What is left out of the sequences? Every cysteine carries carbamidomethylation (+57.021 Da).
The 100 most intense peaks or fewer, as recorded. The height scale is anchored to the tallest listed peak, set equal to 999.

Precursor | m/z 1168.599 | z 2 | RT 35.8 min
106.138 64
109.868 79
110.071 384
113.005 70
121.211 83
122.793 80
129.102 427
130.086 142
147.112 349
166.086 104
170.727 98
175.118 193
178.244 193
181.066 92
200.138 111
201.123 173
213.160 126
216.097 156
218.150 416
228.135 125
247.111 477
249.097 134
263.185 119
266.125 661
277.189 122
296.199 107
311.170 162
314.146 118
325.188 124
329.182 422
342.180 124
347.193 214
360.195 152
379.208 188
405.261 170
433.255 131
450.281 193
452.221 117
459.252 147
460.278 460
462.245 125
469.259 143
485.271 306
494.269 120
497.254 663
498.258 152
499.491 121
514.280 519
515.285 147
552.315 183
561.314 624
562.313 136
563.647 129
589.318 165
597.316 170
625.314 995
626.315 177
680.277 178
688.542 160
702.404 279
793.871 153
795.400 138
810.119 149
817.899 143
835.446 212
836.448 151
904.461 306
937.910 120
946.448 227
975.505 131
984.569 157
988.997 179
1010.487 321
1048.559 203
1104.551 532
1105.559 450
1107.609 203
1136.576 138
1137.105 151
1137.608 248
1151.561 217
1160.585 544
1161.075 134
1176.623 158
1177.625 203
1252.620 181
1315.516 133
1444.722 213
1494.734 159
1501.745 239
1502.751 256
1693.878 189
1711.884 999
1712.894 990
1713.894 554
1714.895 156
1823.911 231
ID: VM(ox)IHQPLGGVQGQASDIEIEAK
ID confidence: 99%
Also possible: none
Modifications: oxidation on M2 | Formula: C100H166N28O34S | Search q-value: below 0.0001 | Precursor neutral mass: 2335.183 Da
Peak annotations: {"110.07": "imm(H)", "129.10": "y1-18", "130.09": "y1-17", "147.11": "y1", "200.14": "y2-18", "201.12": "y2-17", "218.15": "y2", "228.14": "internal VQ", "247.11": "b2", "266.13": "internal HQ", "296.20": "b3-64", "314.15": "internal QGQ", "325.19": "internal PLGG", "329.18": "y3-18", "342.18": "b3-18", "347.19": "y3", "360.20": "b3", "379.21": "internal IHQ", "433.26": "b4-64", "460.28": "y4", "469.26": "a4", "497.25": "b4", "498.26": "b4 isotope", "552.32": "internal PLGGVQ", "561.31": "b5-64", "562.31": "b5-64 isotope", "589.32": "y5", "597.32": "a5", "625.31": "b5", "626.32": "b5 isotope", "702.40": "y6", "817.90": "b16^2", "835.45": "b7", "836.45": "b7 isotope", "904.46": "y8", "975.51": "y9", "984.57": "b10-64", "989.00": "y19^2", "1048.56": "b10", "1160.59": "y11", "1176.62": "b11", "1177.63": "b11 isotope", "1444.72": "y14", "1501.75": "y15", "1502.75": "b15-17", "1693.88": "y17-18", "1711.88": "y17", "1712.89": "y17 isotope", "1713.89": "y17 2nd isotope", "1714.90": "y17 3rd isotope"}

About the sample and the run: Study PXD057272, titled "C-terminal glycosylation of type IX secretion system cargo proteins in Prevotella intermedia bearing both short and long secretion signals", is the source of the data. The sample is from Prevotella intermedia ATCC 25611 = DSM 20706. Sample details: strain: ATCC 25611; medium: brain-heart infusion and tryptic soy broth with hemin, vitamin K and cysteine; time: 24 h growth. Proteolysis was carried out with trypsin. Measurements were performed with Orbitrap Fusion Lumos as the instrument.